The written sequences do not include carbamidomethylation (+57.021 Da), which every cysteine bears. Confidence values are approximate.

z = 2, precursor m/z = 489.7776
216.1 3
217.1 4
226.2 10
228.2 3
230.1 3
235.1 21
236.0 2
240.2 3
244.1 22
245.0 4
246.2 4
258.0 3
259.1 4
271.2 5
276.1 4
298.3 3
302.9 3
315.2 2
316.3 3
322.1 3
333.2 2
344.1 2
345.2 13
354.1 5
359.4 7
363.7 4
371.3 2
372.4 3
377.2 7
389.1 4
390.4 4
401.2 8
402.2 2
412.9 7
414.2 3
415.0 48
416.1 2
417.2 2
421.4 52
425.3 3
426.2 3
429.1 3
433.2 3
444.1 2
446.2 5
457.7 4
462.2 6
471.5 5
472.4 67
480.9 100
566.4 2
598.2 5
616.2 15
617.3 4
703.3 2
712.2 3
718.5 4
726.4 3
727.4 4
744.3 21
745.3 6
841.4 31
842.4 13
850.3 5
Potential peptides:
- HPQQVLTR: 99%
Intensity explained: 49% | Cleavages seen: 5 of 7 | Organism: Bacillus subtilis | Neutral mass: 977.541 Da
Peak assignments: 480.9 prec-H2O++, 421.4 y7++, 841.4 y7, 235.1 b2, 744.3 y6, 616.2 y5, 842.4 y7 M+1, 345.2 b3-H2O, 745.3 y6 M+1, 217.1 b2-H2O, 259.1 y2-NH3, 276.1 y2, 389.1 y3, 617.3 y5 M+1, 726.4 y6-H2O, 703.3 b6

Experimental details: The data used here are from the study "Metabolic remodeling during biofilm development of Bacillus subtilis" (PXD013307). The sample under study is from Bacillus subtilis subsp. subtilis NCIB 3610 = ATCC 6051 = DSM 10. Experimental condition: strain: NCIB 3610; material: pellicle biofilm cells; time: 32 h. Digestion: trypsin. These are HCD spectra. Fragment tolerance: 0.5 m/z.